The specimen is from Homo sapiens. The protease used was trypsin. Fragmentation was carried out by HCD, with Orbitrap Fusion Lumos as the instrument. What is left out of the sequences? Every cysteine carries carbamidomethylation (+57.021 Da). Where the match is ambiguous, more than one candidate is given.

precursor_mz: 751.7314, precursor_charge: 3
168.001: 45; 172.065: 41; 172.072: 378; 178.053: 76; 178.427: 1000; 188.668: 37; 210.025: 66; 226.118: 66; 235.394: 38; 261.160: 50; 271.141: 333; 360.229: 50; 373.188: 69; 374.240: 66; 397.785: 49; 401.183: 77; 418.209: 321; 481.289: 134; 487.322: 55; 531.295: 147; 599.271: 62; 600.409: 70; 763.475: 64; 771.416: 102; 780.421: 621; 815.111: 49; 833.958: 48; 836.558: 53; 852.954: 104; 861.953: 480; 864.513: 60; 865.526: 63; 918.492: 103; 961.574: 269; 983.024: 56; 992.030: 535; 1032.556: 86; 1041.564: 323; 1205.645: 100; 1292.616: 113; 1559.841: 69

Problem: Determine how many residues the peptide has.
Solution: The peptide is 18 residues long.

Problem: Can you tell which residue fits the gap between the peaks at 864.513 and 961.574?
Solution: The match is proline (P): gap 97.061, residue mass 97.053.

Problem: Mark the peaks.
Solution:
y3 +NIK	374.240
y4 +L	487.322
y5 +I	600.409
y6 +Y	763.475
y7 +T	864.513
y8 +P	961.574
y8^2	481.289
y10 +DE	1205.645
y13 +PEK	1559.841
y13^2	780.421
y14^2 +Y	861.953
y15^2 +L	918.492
y16^2 +F	992.030
y17^2 +V	1041.564
b1 +[Carbamyl]-Q	172.072
b2 +V	271.141
b3 +F	418.209
b4 +L	531.295
b10	1292.616
y13-H2O^2	771.416
y14-H2O^2	852.954
y16-H2O^2	983.024
y17-H2O^2	1032.556
b3-NH3	401.183
int. FL	261.160
int. VFL	360.229
int. PEKDE	599.271

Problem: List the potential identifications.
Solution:
* [Carbamyl]-QVFLYPEKDEPTYILNIK (90%)

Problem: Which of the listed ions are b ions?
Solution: b1, b2, b3, b4 and b10.

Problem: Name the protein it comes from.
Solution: Apolipoprotein B-100 (APOB, P04114), residues 140 to 157.

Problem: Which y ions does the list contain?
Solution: y3, y4, y5, y6, y7, y8, y10, y13, y14, y15, y16 and y17.

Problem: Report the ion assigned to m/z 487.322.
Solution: What appears at m/z 487.322 is y4, namely the last 4 residues (LNIK), charge 1+.